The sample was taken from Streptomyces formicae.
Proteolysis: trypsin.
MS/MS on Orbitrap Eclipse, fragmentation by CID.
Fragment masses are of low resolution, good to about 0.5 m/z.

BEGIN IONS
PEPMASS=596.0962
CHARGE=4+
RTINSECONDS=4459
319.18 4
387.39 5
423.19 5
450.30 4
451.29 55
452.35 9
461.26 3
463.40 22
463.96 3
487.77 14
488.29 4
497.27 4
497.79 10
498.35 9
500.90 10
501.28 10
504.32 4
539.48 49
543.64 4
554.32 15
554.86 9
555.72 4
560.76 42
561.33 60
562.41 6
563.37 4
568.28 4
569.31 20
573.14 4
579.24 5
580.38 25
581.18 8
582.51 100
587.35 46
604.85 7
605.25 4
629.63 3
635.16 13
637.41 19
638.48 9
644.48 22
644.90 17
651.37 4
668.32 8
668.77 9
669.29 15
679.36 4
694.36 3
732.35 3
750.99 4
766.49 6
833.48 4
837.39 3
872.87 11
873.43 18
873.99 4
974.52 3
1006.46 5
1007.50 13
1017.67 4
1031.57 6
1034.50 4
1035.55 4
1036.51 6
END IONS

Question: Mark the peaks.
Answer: 451.29 = y1; 637.41 = y2; 497.79 = y5²⁺; 580.38 = b5²⁺; 463.40 = b7³⁺; 750.99 = b8²⁺; 501.28 = b8³⁺; 539.48 = b9³⁺; 873.43 = b10²⁺; 582.51 = b10³⁺; 644.48 = b11³⁺; 452.35 = y1 13C; 638.48 = y2 13C

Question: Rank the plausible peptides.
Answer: (tmtpro)-LK(tmtpro)DHGIDLDEWK(tmtpro)
Posterior probability: 0.98

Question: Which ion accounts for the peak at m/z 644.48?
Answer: The signal at m/z 644.48 corresponds to b11³⁺, namely the first 11 residues (LKDHGIDLDEW), charge 3+.

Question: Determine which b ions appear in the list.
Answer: b5, b7, b8, b9, b10 and b11.